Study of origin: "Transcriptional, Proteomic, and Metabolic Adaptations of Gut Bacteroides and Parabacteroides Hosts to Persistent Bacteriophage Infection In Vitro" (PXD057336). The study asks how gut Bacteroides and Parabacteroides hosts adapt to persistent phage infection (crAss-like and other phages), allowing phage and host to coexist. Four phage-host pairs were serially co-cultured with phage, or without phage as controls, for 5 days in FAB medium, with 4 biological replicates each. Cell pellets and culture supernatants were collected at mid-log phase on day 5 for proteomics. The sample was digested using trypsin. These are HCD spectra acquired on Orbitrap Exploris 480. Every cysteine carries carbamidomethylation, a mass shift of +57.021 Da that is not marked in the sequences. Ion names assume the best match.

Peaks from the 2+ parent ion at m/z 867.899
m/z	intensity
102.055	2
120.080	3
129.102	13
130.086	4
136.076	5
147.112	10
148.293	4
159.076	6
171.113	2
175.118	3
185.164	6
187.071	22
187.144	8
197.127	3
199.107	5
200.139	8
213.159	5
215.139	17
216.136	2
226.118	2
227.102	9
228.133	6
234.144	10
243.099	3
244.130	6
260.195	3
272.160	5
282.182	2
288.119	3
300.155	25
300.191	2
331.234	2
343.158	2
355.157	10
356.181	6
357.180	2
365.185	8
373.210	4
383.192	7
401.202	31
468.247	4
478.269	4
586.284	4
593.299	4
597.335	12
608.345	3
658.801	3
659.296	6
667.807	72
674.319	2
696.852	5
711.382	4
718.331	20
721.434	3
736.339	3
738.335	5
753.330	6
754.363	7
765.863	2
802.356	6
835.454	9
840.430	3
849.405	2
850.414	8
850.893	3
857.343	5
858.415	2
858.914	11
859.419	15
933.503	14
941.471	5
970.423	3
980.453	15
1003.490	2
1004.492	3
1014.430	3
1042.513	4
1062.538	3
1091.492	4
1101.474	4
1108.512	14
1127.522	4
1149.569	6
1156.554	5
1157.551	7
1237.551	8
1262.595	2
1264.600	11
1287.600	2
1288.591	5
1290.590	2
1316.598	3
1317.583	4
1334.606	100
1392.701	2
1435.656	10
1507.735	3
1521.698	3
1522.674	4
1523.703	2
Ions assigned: 147.11 = y1 +K; 234.14 = y2 +S; 365.19 = y3 +M; 478.27 = y4 +L; 593.30 = y5 +D; 753.33 = y6 +C; 980.45 = y8 +IN; 1108.51 = y9 +Q; 1237.55 = y10 +E; 1334.61 = y11 +P; 667.81 = y11^2; 1435.66 = y12 +T; 718.33 = y12^2; 187.07 = b2 +GE; 300.16 = b3 +L; 401.20 = b4 +T; 129.10 = y1-H2O; 130.09 = y1-NH3; 216.14 = y2-H2O; 1091.49 = y9-NH3; 1316.60 = y11-H2O; 1317.58 = y11-NH3; 658.80 = y11-H2O^2; 659.30 = y11-NH3^2; 765.86 = y13-H2O^2; 383.19 = b4-H2O; 738.34 = b7-NH3; 159.08 = a2; 272.16 = a3; 373.21 = a4; 171.11 = int. TP-CO; 187.14 = int. LT-CO; 197.13 = int. LT-H2O; 199.11 = int. TP; 200.14 = int. IN-CO; 215.14 = int. LT; 227.10 = int. PE; 228.13 = int. IN; 468.25 = int. PEQI; 102.06 = immonium E
Interpretation: GELTPEQINCDLMSK [high, 90%]
Modified residues: only the fixed ones | Molecular formula: C71H119N19O27S2 | Intensity explained: 64% | Cleavages seen: 12 of 14 | Observed mass: 1733.783 Da | Order taken from the database: G1-E2, I8-N9